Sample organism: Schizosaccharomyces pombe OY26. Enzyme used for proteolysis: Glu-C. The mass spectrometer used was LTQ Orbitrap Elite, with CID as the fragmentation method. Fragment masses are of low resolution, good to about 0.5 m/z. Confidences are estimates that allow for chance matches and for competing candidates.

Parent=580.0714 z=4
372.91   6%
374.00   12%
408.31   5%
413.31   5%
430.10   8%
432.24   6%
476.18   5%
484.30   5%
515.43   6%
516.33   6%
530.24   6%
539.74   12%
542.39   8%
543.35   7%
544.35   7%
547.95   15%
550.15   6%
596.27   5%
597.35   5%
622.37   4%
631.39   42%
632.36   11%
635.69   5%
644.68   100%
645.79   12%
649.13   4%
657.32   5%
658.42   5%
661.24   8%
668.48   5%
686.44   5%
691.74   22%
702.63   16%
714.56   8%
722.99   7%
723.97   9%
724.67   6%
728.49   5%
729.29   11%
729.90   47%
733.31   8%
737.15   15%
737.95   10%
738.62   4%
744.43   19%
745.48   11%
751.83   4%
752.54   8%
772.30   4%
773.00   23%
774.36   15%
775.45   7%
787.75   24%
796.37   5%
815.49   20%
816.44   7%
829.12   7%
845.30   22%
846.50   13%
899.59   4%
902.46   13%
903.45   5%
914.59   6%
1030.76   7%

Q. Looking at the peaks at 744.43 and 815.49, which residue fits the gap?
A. A gap of 71.06 fits alanine (A), residue mass 71.04.

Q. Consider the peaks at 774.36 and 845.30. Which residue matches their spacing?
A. The gap comes to 70.94. The residue that fits is alanine (A), residue mass 71.04.

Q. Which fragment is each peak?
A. y3 +RKE at 432.24 | y5 +AQ at 631.39 | y6 +L at 744.43 | y7 +A at 815.49 | y8 +V at 914.59 | y11(2+) +PLY at 644.68 | y13(2+) +GK at 737.15 | y15(2+) +LA at 829.12 | y18(3+) +QRM at 691.74 | y19(3+) +N at 729.90 | b3 +MNQ at 374.00 | b4 +R at 530.24 | b5 +M at 661.24 | b6 +L at 774.36 | b7 +A at 845.30 | b8 +G at 902.46 | b12(2+) at 702.63 | b14(2+) +VA at 787.75 | y4-H2O at 542.39 | y5 iso1 at 632.36 | y6 iso1 at 745.48 | b6 iso1 at 775.45 | y7 iso1 at 816.44 | b7 iso1 at 846.50 | b8 iso1 at 903.45

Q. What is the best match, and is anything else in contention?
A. MNQRMLAGKPLYVALAQRKE
Chance of being right: 99%

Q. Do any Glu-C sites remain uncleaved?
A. It has none.